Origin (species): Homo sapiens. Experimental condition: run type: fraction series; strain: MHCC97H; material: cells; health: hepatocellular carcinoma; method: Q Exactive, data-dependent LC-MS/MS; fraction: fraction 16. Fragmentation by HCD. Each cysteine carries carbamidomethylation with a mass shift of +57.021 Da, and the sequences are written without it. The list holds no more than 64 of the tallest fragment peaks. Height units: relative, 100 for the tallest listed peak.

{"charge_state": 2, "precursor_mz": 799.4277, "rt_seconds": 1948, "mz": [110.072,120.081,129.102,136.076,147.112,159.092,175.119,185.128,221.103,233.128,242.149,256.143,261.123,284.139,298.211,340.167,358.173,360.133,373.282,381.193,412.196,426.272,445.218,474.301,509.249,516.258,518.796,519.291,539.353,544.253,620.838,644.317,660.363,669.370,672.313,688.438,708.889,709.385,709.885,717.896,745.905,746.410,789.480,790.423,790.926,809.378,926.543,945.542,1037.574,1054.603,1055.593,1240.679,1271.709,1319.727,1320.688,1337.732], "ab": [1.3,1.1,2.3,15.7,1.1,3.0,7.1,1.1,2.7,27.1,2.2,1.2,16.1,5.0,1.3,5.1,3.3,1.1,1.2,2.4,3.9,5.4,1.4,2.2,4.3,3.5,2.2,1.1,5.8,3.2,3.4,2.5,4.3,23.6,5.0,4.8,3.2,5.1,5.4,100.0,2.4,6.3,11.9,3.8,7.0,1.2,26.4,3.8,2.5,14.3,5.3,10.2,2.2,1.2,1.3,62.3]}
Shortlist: {"YPPWQHTTLSVLR": "confident"}
PTMs: none; Chemical formula: C75H112N20O19; Mass error: -0.3 ppm; Share of listed intensity explained: 90%; Cleavages seen: 9 of 12; Observed mass: 1596.841 Da
Explained peaks: 110.072 [immonium H]; 136.076 [immonium Y]; 159.092 [immonium W]; 175.119 [y1]; 233.128 [a2]; 256.143 [internal-PW-28]; 261.123 [b2]; 284.139 [internal-PW]; 340.167 [b3-18]; 358.173 [b3]; 381.193 [internal-PPW]; 412.196 [internal-PWQ]; 474.301 [y4]; 509.249 [internal-PPWQ]; 516.258 [a4]; 518.796 [y9-18^2+]; 519.291 [y9-17^2+]; 544.253 [b4]; 620.838 [y10^2+]; 644.317 [a5]; 660.363 [y11-18^2+]; 669.370 [y11^2+]; 672.313 [b5]; 688.438 [y6]; 708.889 [y12-18^2+]; 709.385 [y12-17^2+]; 709.885 [y12-17^2+ isotope]; 717.896 [y12^2+]; 789.480 [y7]; 790.423 [precursor-18^2+]; 790.926 [precursor-17^2+]; 809.378 [b6]; 926.543 [y8]; 1037.574 [y9-17]; 1054.603 [y9]; 1240.679 [y10]; 1319.727 [y11-18]; 1320.688 [y11-17]; 1337.732 [y11]